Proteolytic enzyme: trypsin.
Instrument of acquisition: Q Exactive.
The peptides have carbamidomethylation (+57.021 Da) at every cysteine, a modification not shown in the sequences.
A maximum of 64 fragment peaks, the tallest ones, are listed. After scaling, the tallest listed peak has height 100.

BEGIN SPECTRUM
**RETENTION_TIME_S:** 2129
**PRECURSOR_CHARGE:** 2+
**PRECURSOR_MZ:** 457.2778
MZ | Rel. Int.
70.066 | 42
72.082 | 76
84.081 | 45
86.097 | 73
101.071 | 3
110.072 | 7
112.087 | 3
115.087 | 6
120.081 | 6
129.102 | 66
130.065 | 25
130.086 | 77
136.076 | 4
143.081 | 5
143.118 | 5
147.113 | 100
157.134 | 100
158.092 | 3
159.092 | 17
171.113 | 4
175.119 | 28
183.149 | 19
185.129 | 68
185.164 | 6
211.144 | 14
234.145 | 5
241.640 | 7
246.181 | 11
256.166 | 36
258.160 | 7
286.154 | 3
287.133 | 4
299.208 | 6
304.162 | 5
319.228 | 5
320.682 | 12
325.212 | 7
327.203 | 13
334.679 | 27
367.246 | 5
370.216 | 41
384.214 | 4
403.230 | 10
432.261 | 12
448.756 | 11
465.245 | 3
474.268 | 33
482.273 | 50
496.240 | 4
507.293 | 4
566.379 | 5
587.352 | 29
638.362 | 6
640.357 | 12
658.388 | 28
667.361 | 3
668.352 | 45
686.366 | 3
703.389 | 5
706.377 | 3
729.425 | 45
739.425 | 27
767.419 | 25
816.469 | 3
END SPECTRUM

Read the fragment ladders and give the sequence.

Given a precursor m/z of 457.2778 and a charge of 2+, the neutral mass equals 912.541 Da.

Take water plus a proton (19.018) as the start and read the y series from the C-terminus:
y1 175.119: +156.101 = R
y2 304.162: +129.043 = E
y3 403.230: +99.068 = V
y4 474.268: +71.038 = A
y5 587.352: +113.084 = L/I
y6 658.388: +71.036 = A
y7 729.425: +71.037 = A
Last y -> MH+ (whole peptide): 184.12 = maybe A + L/I; order not shown

b series from the N-terminal end, starting value H+ (1.007):
b2 185.129: +184.122 = maybe A + L/I; order not shown
b3 256.166: +71.037 = A
b4 327.203: +71.037 = A

That gives {184.122}AALAVER; these steps do not settle the rest. L is written for L/I.

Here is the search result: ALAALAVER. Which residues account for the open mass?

184.122 = AL (calculated 184.121)
Calculated mass 912.539 Da; observed 912.541 Da.

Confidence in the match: very strong
Ions assigned: imm(V) 72.082, imm(L/I) 86.097, imm(R-NH3) 112.087, internal-AA-CO 115.087, internal-AA 143.081, internal-AV-CO 143.118, a2 157.134, y1-NH3 158.092, internal-AV 171.113, y1 175.119, b2 185.129, b3 256.166, y2-H2O 286.154, y2-NH3 287.133, a4 299.208, y2 304.162, b4 327.203, y3 403.230, y4 474.268, y5 587.352, y6 658.388, y7 729.425